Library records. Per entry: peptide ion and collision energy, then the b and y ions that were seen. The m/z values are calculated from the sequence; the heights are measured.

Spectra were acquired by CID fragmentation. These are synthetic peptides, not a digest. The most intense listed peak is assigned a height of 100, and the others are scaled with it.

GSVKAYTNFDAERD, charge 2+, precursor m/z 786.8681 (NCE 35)
244.13: 0.7 (b3)
290.15: 7.0 (y2)
354.19: 4.9 (b7^2)
372.22: 4.9 (b4)
419.19: 4.4 (y3)
433.69: 1.1 (y7^2)
443.26: 26.3 (b5)
484.21: 1.3 (y8^2)
490.23: 46.6 (y4)
542.26: 1.4 (b10^2)
565.74: 0.3 (y9^2)
601.26: 1.5 (y10^2)
605.25: 15.8 (y5)
606.32: 21.5 (b6)
642.30: 0.7 (b12^2)
665.31: 73.9 (y11^2)
707.37: 14.4 (b7)
714.84: 18.0 (y12^2)
720.35: 43.8 (b13^2)
752.32: 18.4 (y6)
758.36: 5.2 (y13^2)
821.42: 2.5 (b8)
866.36: 25.0 (y7)
967.41: 59.7 (y8)
968.48: 37.5 (b9)
1083.51: 28.3 (b10)
1130.47: 90.5 (y9)
1154.55: 1.9 (b11)
1201.51: 100.0 (y10)
1283.59: 7.6 (b12)
1329.61: 6.3 (y11)
1439.69: 0.2 (b13)

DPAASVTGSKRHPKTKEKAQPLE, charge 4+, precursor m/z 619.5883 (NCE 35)
213.09: 13.9 (b2)
261.14: 1.3 (y2)
284.12: 34.4 (b3)
314.85: 0.2 (y8^3)
343.20: 0.5 (y6^2)
355.16: 24.2 (b4)
357.52: 1.5 (b11^3)
358.20: 13.5 (y3)
391.23: 0.3 (y10^3)
403.21: 0.8 (b12^3)
435.56: 1.1 (b13^3)
442.19: 5.4 (b5)
457.73: 0.7 (b10^2)
469.26: 1.2 (y12^3)
471.77: 3.7 (y8^2)
478.26: 4.1 (b14^3)
486.26: 0.7 (y4)
511.94: 1.8 (b15^3)
521.30: 3.5 (y13^3)
522.29: 7.0 (y9^2)
535.78: 3.4 (b11^2)
541.26: 4.5 (b6)
554.64: 29.5 (b16^3)
557.29: 9.1 (y5)
586.34: 20.9 (y10^2)
593.01: 11.7 (y15^3)
597.66: 6.3 (b17^3)
604.31: 11.1 (b12^2)
634.86: 16.2 (y11^2)
640.35: 4.3 (b18^3)
642.31: 3.9 (b7)
645.70: 23.1 (y17^3)
652.84: 7.8 (b13^2)
685.39: 6.9 (y6)
699.33: 1.9 (b8)
703.39: 3.8 (y12^2)
706.72: 51.1 (b20^3)
716.89: 10.7 (b14^2)
731.41: 100.0 (y20^3)
739.07: 16.9 (b21^3)
755.09: 97.5 (y21^3)
767.41: 3.3 (b15^2)
776.76: 82.4 (b22^3)
781.44: 3.8 (y13^2)
786.36: 1.8 (b9)
787.44: 6.3 (y22^3)
814.43: 4.8 (y7)
831.46: 1.4 (b16^2)
845.49: 1.2 (y14^2)
889.01: 0.5 (y15^2)
914.46: 0.4 (b10)
942.53: 2.9 (y8)
960.03: 0.4 (b18^2)
968.04: 3.5 (y17^2)
995.55: 1.0 (b19^2)
1017.58: 1.7 (y18^2)
1043.57: 3.5 (y9)
1059.57: 0.6 (b20^2)
1061.09: 0.2 (y19^2)
1070.56: 0.1 (b11)
1096.61: 0.1 (y20^2)
1132.13: 0.1 (y21^2)
1171.67: 0.2 (y10)
1207.62: 0.1 (b12)
1268.72: 0.2 (y11)

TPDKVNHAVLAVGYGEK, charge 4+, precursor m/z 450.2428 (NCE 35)
147.11: 0.5 (y1)
167.09: 0.1 (y3^2)
199.11: 0.6 (b2)
248.62: 3.9 (y4^2)
271.15: 0.2 (b5^2)
276.16: 0.5 (y2)
277.13: 13.8 (y5^2)
288.48: 0.2 (b8^3)
314.13: 0.3 (b3)
326.67: 11.8 (y6^2)
328.17: 0.9 (b6^2)
333.18: 11.6 (y3)
359.20: 3.4 (b10^3)
362.19: 2.3 (y7^2)
382.88: 10.8 (b11^3)
415.90: 11.0 (b12^3)
418.73: 2.5 (y8^2)
419.89: 0.7 (y12^3)
432.22: 4.1 (b8^2)
442.23: 1.9 (b4)
452.91: 0.1 (y13^3)
481.76: 5.0 (b9^2)
489.26: 2.8 (b14^3)
496.24: 9.6 (y4)
503.78: 0.4 (y10^2)
508.27: 0.6 (b15^3)
533.95: 0.4 (y15^3)
538.30: 6.0 (b10^2)
541.30: 0.6 (b5)
551.29: 0.6 (b16^3)
553.26: 37.3 (y5)
566.31: 0.8 (y16^3)
573.82: 100.0 (b11^2)
623.35: 28.4 (b12^2)
629.33: 0.2 (y12^2)
651.86: 21.9 (b13^2)
652.33: 21.9 (y6)
655.34: 0.8 (b6)
678.87: 0.1 (y13^2)
723.37: 1.0 (y7)
733.39: 0.5 (b14^2)
761.90: 0.4 (b15^2)
792.40: 0.1 (b7)
800.43: 0.1 (y15^2)
826.43: 0.1 (b16^2)
836.45: 0.1 (y8)
848.95: 0.1 (y16^2)
863.44: 0.1 (b8)
935.52: 0.1 (y9)
962.51: 0.1 (b9)
1006.56: 0.1 (y10)
1146.63: 0.1 (b11)

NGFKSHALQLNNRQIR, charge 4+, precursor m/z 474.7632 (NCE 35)
172.07: 1.4 (b2)
175.12: 2.8 (y1)
191.46: 0.1 (y4^3)
224.12: 0.1 (b4^2)
224.45: 0.1 (b6^3)
248.13: 0.1 (b7^3)
286.68: 0.6 (y4^2)
288.20: 0.7 (y2)
305.18: 2.2 (y7^3)
319.14: 6.2 (b3)
328.51: 2.6 (b9^3)
336.17: 8.2 (b6^2)
343.71: 0.8 (y5^2)
347.87: 1.2 (y8^3)
366.20: 0.2 (b10^3)
371.69: 7.0 (b7^2)
385.56: 4.0 (y9^3)
400.73: 4.2 (y6^2)
404.22: 1.4 (b11^3)
409.24: 3.8 (y10^3)
416.26: 1.6 (y3)
428.23: 4.8 (b8^2)
442.23: 2.9 (b12^3)
454.93: 10.6 (y11^3)
457.27: 16.2 (y7^2)
492.26: 1.6 (b9^2)
494.26: 0.6 (b13^3)
521.30: 70.0 (y8^2)
526.64: 24.1 (y13^3)
534.27: 2.2 (b5)
548.80: 1.1 (b10^2)
572.36: 11.0 (y4)
574.64: 1.7 (b15^3)
575.66: 30.6 (y14^3)
577.84: 39.8 (y9^2)
594.67: 100.0 (y15^3)
613.36: 26.1 (y10^2)
662.84: 1.4 (b12^2)
671.33: 3.7 (b6)
681.89: 2.7 (y11^2)
686.41: 0.4 (y5)
725.41: 12.8 (y12^2)
742.36: 1.5 (b7)
789.45: 1.2 (y13^2)
800.45: 0.1 (y6)
804.92: 0.6 (b14^2)
855.45: 0.3 (b8)
861.46: 0.1 (b15^2)
891.50: 0.1 (y15^2)
913.53: 0.1 (y7)
983.51: 0.1 (b9)

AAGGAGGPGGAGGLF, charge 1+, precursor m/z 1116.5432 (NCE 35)
328.16: 0.6 (b5)
336.19: 0.2 (y3)
385.18: 0.8 (b6)
393.21: 0.7 (y4)
442.20: 0.6 (b7)
464.25: 1.6 (y5)
521.27: 5.4 (y6)
539.26: 3.1 (b8)
578.29: 19.0 (y7)
596.28: 4.8 (b9)
653.30: 7.5 (b10)
675.35: 100.0 (y8)
724.34: 23.8 (b11)
732.37: 42.3 (y9)
781.36: 9.1 (b12)
789.39: 54.0 (y10)
838.38: 12.0 (b13)
860.43: 12.6 (y11)
917.45: 15.1 (y12)
951.46: 85.5 (b14)
974.47: 72.0 (y13)
1045.51: 3.4 (y14)

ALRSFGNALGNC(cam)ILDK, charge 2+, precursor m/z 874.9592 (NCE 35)
262.14: 8.9 (y2)
341.23: 22.3 (b3)
375.22: 17.2 (y3)
409.22: 7.5 (b8^2)
428.26: 15.8 (b4)
465.76: 7.0 (b9^2)
466.75: 4.4 (y8^2)
488.31: 16.0 (y4)
494.27: 1.0 (b10^2)
502.27: 10.6 (y9^2)
551.29: 11.1 (b11^2)
559.29: 13.2 (y10^2)
575.33: 15.7 (b5)
631.31: 39.7 (b12^2)
632.35: 16.4 (b6)
648.34: 17.8 (y5)
661.33: 6.6 (y12^2)
687.85: 15.3 (b13^2)
744.39: 25.9 (b14^2)
746.39: 73.5 (b7)
762.38: 39.8 (y6)
801.91: 46.4 (b15^2)
817.43: 84.9 (b8)
819.40: 78.7 (y7)
839.44: 44.6 (y15^2)
930.52: 100.0 (b9)
932.49: 32.5 (y8)
987.54: 24.5 (b10)
1003.52: 47.3 (y9)
1101.58: 36.5 (b11)
1117.57: 11.5 (y10)
1174.59: 33.2 (y11)
1261.61: 15.2 (b12)
1321.66: 4.2 (y12)
1374.69: 44.2 (b13)
1408.69: 35.2 (y13)
1487.78: 41.6 (b14)
1564.79: 1.4 (y14)
1602.81: 70.6 (b15)

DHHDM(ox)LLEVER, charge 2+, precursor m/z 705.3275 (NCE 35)
253.09: 9.7 (b2)
304.16: 1.6 (y2)
323.18: 0.1 (y5^2)
326.61: 0.3 (b5^2)
379.72: 0.1 (y6^2)
383.15: 0.4 (b6^2)
390.15: 3.3 (b3)
403.23: 5.5 (y3)
439.69: 0.2 (b7^2)
453.24: 0.2 (y7^2)
504.22: 0.5 (b8^2)
505.18: 3.2 (b4)
510.76: 0.2 (y8^2)
532.27: 4.8 (y4)
579.28: 42.1 (y9^2)
618.27: 0.6 (b10^2)
645.36: 4.1 (y5)
647.81: 100.0 (y10^2)
758.44: 3.3 (y6)
765.30: 1.8 (b6)
878.38: 3.5 (b7)
905.48: 7.3 (y7)
1007.43: 3.9 (b8)
1020.50: 17.1 (y8)
1106.49: 2.1 (b9)
1157.56: 20.7 (y9)
1235.54: 2.4 (b10)

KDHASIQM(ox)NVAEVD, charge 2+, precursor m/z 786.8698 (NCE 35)
233.11: 1.2 (y2)
244.13: 0.8 (b2)
362.16: 1.1 (y3)
381.19: 1.6 (b3)
433.19: 1.8 (y4)
452.23: 2.4 (b4)
464.22: 0.1 (b8^2)
521.24: 1.8 (b9^2)
532.26: 0.8 (y5)
539.26: 1.6 (b5)
570.78: 5.4 (b10^2)
606.30: 7.9 (b11^2)
646.30: 2.2 (y6)
652.34: 9.9 (b6)
665.31: 1.2 (y12^2)
670.82: 61.6 (b12^2)
720.35: 100.0 (b13^2)
780.40: 1.0 (b7)
793.34: 0.2 (y7)
921.40: 4.1 (y8)
927.44: 3.2 (b8)
1034.48: 0.7 (y9)
1041.48: 1.9 (b9)
1121.51: 1.5 (y10)
1140.55: 12.5 (b10)
1192.55: 1.1 (y11)
1211.58: 7.1 (b11)
1329.61: 2.0 (y12)
1340.63: 1.0 (b12)
1444.64: 0.6 (y13)

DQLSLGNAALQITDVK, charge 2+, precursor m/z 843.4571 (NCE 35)
246.18: 3.9 (y2)
361.21: 14.4 (y3)
444.21: 7.7 (b4)
444.26: 7.7 (y8^2)
462.26: 28.2 (y4)
479.78: 0.9 (y9^2)
557.29: 6.6 (b5)
565.31: 0.7 (y11^2)
575.34: 28.1 (y5)
614.31: 5.0 (b6)
621.86: 0.7 (y12^2)
665.37: 2.4 (y13^2)
703.40: 41.3 (y6)
721.91: 13.8 (y14^2)
728.36: 5.2 (b7)
785.94: 1.4 (y15^2)
799.39: 22.1 (b8)
816.48: 40.6 (y7)
870.43: 11.7 (b9)
887.52: 53.9 (y8)
958.56: 28.5 (y9)
983.52: 19.3 (b10)
1072.60: 25.4 (y10)
1111.57: 14.9 (b11)
1129.62: 100.0 (y11)
1224.66: 24.5 (b12)
1242.71: 25.6 (y12)
1325.71: 17.1 (b13)
1329.74: 33.0 (y13)
1440.73: 8.8 (b14)
1442.82: 5.6 (y14)
1539.80: 15.1 (b15)

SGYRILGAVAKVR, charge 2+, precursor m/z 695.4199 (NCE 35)
274.19: 4.8 (y2)
308.12: 5.6 (b3)
322.22: 0.7 (y6^2)
350.73: 3.3 (y7^2)
374.21: 0.7 (b7^2)
402.28: 8.3 (y3)
407.27: 0.8 (y8^2)
409.73: 2.4 (b8^2)
459.26: 3.1 (b9^2)
464.23: 39.8 (b4)
473.32: 14.2 (y4)
541.86: 14.2 (y10^2)
558.83: 4.2 (b11^2)
572.39: 16.8 (y5)
577.31: 9.1 (b5)
608.36: 51.7 (b12^2)
623.39: 13.4 (y11^2)
643.42: 22.9 (y6)
651.90: 10.7 (y12^2)
690.39: 0.6 (b6)
700.45: 47.5 (y7)
747.41: 5.4 (b7)
813.53: 99.9 (y8)
818.45: 19.1 (b8)
917.52: 35.0 (b9)
926.61: 100.0 (y9)
988.56: 52.8 (b10)
1082.72: 0.5 (y10)
1116.65: 36.1 (b11)
1215.72: 59.4 (b12)

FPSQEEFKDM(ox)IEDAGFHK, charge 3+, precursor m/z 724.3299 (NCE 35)
216.12: 2.5 (y3^2)
245.13: 7.2 (b2)
280.15: 0.5 (y5^2)
284.17: 4.4 (y2)
332.16: 4.8 (b3)
337.67: 0.8 (y6^2)
402.19: 4.3 (y7^2)
431.24: 6.8 (y3)
460.22: 6.4 (b4)
488.26: 9.0 (y4)
497.24: 2.9 (b8^2)
532.25: 7.9 (y9^2)
554.75: 7.9 (b9^2)
559.30: 33.4 (y5)
589.26: 13.4 (b5)
628.27: 8.3 (b10^2)
674.33: 23.9 (y6)
684.81: 9.4 (b11^2)
718.30: 8.5 (b6)
791.86: 24.3 (y13^2)
803.37: 21.2 (y7)
806.85: 46.6 (b13^2)
856.39: 27.4 (y14^2)
865.37: 10.4 (b7)
870.87: 5.8 (b15^2)
916.45: 10.7 (y8)
920.41: 10.2 (y15^2)
944.41: 6.4 (b16^2)
963.93: 100.0 (y16^2)
993.47: 5.3 (b8)
1012.94: 35.3 (b17^2)
1063.49: 2.8 (y9)
1108.49: 4.4 (b9)
1178.51: 5.3 (y10)
1255.53: 1.1 (b10)
1306.61: 1.2 (y11)
1368.61: 2.3 (b11)
1453.68: 0.9 (y12)
1497.66: 0.3 (b12)
1612.68: 0.1 (b13)

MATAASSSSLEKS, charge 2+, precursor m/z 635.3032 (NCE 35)
203.08: 6.6 (b2)
234.14: 19.6 (y2)
304.13: 13.2 (b3)
363.19: 10.1 (y3)
369.19: 0.5 (y7^2)
375.17: 10.2 (b4)
446.21: 24.6 (b5)
448.22: 1.3 (y9^2)
476.27: 8.4 (y4)
483.74: 0.4 (y10^2)
533.24: 13.7 (b6)
534.26: 20.3 (y11^2)
563.30: 20.0 (y5)
569.78: 2.2 (y12^2)
582.78: 34.9 (b12^2)
620.27: 7.9 (b7)
650.34: 20.4 (y6)
707.30: 6.4 (b8)
737.37: 38.0 (y7)
794.33: 4.4 (b9)
824.40: 100.0 (y8)
895.44: 75.0 (y9)
907.42: 8.2 (b10)
966.47: 32.5 (y10)
1036.46: 84.9 (b11)
1067.52: 41.6 (y11)
1138.56: 5.3 (y12)
1164.56: 1.2 (b12)

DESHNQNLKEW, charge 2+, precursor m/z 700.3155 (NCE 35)
205.10: 1.3 (y1)
245.08: 1.0 (b2)
292.11: 0.1 (b5^2)
332.11: 0.5 (b3)
334.14: 4.4 (y2)
345.18: 0.1 (y5^2)
356.14: 0.9 (b6^2)
409.21: 0.2 (y6^2)
413.16: 0.4 (b7^2)
462.23: 19.3 (y3)
466.24: 0.3 (y7^2)
469.17: 7.1 (b4)
469.70: 7.1 (b8^2)
533.75: 4.3 (b9^2)
534.76: 12.6 (y8^2)
575.32: 6.7 (y4)
578.28: 34.3 (y9^2)
583.21: 7.7 (b5)
598.27: 100.0 (b10^2)
642.80: 15.6 (y10^2)
689.36: 2.8 (y5)
711.27: 8.5 (b6)
817.42: 3.5 (y6)
825.31: 12.1 (b7)
931.46: 14.2 (y7)
938.40: 50.2 (b8)
1066.49: 28.9 (b9)
1068.52: 2.2 (y8)
1155.55: 2.0 (y9)
1195.53: 1.5 (b10)
1284.60: 0.1 (y10)